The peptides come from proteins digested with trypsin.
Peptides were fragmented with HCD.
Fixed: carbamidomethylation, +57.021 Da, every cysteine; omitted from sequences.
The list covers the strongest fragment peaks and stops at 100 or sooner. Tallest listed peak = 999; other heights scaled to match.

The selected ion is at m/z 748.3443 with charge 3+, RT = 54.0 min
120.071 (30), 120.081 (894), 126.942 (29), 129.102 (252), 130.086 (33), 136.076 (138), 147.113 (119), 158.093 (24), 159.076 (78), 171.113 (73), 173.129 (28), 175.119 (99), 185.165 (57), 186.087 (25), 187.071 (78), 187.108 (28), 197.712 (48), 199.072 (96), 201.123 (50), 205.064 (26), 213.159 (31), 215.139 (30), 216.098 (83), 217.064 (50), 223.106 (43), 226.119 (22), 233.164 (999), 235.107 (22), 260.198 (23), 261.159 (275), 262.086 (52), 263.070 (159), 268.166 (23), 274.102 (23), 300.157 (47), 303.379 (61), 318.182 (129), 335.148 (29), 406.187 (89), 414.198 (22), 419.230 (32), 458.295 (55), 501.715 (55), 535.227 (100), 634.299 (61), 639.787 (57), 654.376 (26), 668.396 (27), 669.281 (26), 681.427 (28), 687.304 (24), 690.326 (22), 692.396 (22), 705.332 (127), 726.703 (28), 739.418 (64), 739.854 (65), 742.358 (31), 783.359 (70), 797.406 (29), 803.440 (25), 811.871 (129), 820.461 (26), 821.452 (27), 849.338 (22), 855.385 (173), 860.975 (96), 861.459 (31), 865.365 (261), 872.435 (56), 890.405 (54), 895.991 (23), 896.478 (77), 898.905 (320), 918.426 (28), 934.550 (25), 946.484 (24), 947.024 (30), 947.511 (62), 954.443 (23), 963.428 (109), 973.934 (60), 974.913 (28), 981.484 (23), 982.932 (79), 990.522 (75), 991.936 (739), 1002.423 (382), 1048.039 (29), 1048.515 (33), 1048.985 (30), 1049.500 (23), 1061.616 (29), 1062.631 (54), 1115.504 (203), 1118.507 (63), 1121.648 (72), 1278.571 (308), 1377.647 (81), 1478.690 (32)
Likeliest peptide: FLGESSGSTVYLHCAVEACR
Conf.: confident
Elemental formula: C95H147N27O32S2
Calculated mass: 2242.0147 Da
Precursor mass error: -1.6 ppm
Identified fragments:
120.08	immonium F
136.08	immonium Y
158.09	y1-NH3+
159.08	int(GE-CO)
171.11	int(LG)
173.13	int(TV-CO)
175.12	y1+
187.07	int(GE)
201.12	int(TV)
233.16	a2+
261.16	b2+
274.10	int(GES)
300.16	int(LGE)
318.18	b3+
335.15	y2+
406.19	y3+
501.72	y8++
535.23	y4+
634.30	y5+
639.79	y10++
705.33	y6+
739.85	y12++
783.36	y13++
811.87	y14++
855.39	y15++
865.37	y7+
898.91	y16++
963.43	y17++
982.93	y18-H2O++
991.94	y18++
1002.42	y8+
1115.50	y9+
1278.57	y10+
1377.65	y11+
1478.69	y12+